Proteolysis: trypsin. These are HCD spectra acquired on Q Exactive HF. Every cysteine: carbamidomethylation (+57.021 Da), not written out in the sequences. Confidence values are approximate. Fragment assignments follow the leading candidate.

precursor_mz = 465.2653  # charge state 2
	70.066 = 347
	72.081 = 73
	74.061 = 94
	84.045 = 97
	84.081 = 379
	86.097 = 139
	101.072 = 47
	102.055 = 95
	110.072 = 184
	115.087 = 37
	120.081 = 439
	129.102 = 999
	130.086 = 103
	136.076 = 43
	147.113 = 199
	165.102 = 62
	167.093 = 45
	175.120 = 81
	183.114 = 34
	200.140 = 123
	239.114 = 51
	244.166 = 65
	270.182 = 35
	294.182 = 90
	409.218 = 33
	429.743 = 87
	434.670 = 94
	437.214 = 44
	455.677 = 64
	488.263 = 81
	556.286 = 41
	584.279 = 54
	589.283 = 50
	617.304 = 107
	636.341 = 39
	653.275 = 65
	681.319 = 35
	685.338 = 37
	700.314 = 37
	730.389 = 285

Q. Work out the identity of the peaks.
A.
imm(E-H2O): 84.045
imm(K-NH3): 84.081
imm(L/I): 86.097
imm(E): 102.055
imm(H): 110.072
imm(F): 120.081
y1-H2O: 129.102
y1-NH3: 130.086
y1: 147.113
b2-NH3: 183.114
b2: 200.140
y2: 294.182
y7++: 429.743
LEGH internal: 437.214
y4: 488.263
y5: 617.304
b6: 636.341
y6: 730.389

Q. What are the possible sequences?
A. AKLEGHFK (prob. 0.99)

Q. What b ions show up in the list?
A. b2 and b6.

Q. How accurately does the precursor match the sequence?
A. By calculation the m/z is 465.2638, which means an error of +3.2 ppm.